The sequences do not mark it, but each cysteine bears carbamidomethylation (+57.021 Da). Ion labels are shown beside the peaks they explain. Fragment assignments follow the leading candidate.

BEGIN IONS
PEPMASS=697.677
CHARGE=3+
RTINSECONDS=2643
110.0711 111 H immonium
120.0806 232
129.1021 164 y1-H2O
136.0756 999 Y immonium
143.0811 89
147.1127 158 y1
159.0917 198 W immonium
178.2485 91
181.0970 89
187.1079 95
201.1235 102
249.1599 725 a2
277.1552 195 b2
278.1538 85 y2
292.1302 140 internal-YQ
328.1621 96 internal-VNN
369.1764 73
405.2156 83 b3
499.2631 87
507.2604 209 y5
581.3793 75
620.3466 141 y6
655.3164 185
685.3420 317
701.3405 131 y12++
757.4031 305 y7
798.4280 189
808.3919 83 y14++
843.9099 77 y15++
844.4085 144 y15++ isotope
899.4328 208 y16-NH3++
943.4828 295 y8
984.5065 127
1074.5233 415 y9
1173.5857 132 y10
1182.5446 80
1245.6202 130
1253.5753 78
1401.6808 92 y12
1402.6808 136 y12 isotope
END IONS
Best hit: LYQADVNNVMWHLGTAMK (prob. 0.99)
PTMs: none
Calculated mass: 2090.0078 Da
Intensity explained: 72%
Cleavages seen: 12 of 17
Further peaks fit a co-eluting peptide: M[Oxidation]TSTNPSINFWIWGGTHK (3+, m/z 698.34): 499.26 [y5]; 685.34 [y6]; 798.43 [y7]; 984.51 [y8]; 1245.62 [y10]

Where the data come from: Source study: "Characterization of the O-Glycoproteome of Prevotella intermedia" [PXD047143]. The specimen is from Prevotella intermedia ATCC 25611 = DSM 20706. Conditions of this sample: strain: ATCC 25611. Proteolytic enzyme: trypsin. MS instrument: Orbitrap Fusion Lumos.